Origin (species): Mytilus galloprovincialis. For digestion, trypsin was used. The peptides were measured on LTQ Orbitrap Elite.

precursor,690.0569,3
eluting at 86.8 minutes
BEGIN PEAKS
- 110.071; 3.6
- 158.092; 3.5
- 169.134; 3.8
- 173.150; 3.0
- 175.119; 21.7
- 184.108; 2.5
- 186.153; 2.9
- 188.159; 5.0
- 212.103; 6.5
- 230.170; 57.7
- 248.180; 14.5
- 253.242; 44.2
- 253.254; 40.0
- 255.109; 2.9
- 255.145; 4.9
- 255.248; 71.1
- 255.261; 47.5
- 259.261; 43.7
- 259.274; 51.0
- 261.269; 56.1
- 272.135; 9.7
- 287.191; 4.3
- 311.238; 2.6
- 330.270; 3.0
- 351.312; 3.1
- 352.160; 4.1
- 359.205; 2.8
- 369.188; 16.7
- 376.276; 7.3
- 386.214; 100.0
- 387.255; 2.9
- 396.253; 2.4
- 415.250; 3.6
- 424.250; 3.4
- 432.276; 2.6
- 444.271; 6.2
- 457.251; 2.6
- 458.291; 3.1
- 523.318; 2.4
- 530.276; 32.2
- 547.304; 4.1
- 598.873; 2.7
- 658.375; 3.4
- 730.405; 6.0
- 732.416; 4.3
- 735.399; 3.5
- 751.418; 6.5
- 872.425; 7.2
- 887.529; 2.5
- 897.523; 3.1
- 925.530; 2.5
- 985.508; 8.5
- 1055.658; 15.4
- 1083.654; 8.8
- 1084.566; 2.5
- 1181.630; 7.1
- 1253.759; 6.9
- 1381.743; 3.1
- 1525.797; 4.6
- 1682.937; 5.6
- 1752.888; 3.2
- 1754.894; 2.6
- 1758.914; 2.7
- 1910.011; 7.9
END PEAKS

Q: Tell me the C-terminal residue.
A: R (arginine).

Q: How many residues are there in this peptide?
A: Peptide length = 15 residues.

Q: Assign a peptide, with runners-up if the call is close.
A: (tmt)-GQDK(tmt)PVIGLNSDPNR (99%)

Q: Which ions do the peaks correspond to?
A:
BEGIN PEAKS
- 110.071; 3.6 unknown
- 158.092; 3.5 y1-NH3
- 169.134; 3.8 unknown
- 173.150; 3.0 unknown
- 175.119; 21.7 y1
- 184.108; 2.5 unknown
- 186.153; 2.9 unknown
- 188.159; 5.0 unknown
- 212.103; 6.5 unknown
- 230.170; 57.7 intact tag
- 248.180; 14.5 unknown
- 253.242; 44.2 unknown
- 253.254; 40.0 unknown
- 255.109; 2.9 unknown
- 255.145; 4.9 unknown
- 255.248; 71.1 unknown
- 255.261; 47.5 unknown
- 259.261; 43.7 unknown
- 259.274; 51.0 unknown
- 261.269; 56.1 unknown
- 272.135; 9.7 y2-NH3
- 287.191; 4.3 b1
- 311.238; 2.6 unknown
- 330.270; 3.0 unknown
- 351.312; 3.1 unknown
- 352.160; 4.1 unknown
- 359.205; 2.8 unknown
- 369.188; 16.7 y3-NH3
- 376.276; 7.3 unknown
- 386.214; 100.0 y3
- 387.255; 2.9 a2
- 396.253; 2.4 unknown
- 415.250; 3.6 b2
- 424.250; 3.4 unknown
- 432.276; 2.6 unknown
- 444.271; 6.2 b4++
- 457.251; 2.6 unknown
- 458.291; 3.1 unknown
- 523.318; 2.4 unknown
- 530.276; 32.2 b3
- 547.304; 4.1 unknown
- 598.873; 2.7 b7++
- 658.375; 3.4 unknown
- 730.405; 6.0 unknown
- 732.416; 4.3 unknown
- 735.399; 3.5 unknown
- 751.418; 6.5 unknown
- 872.425; 7.2 y8
- 887.529; 2.5 b4
- 897.523; 3.1 unknown
- 925.530; 2.5 unknown
- 985.508; 8.5 y9
- 1055.658; 15.4 a6
- 1083.654; 8.8 b6
- 1084.566; 2.5 y10
- 1181.630; 7.1 y11
- 1253.759; 6.9 b8
- 1381.743; 3.1 unknown
- 1525.797; 4.6 unknown
- 1682.937; 5.6 b12
- 1752.888; 3.2 unknown
- 1754.894; 2.6 unknown
- 1758.914; 2.7 unknown
- 1910.011; 7.9 unknown
END PEAKS

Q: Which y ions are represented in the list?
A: y1, y3, y8, y9, y10 and y11.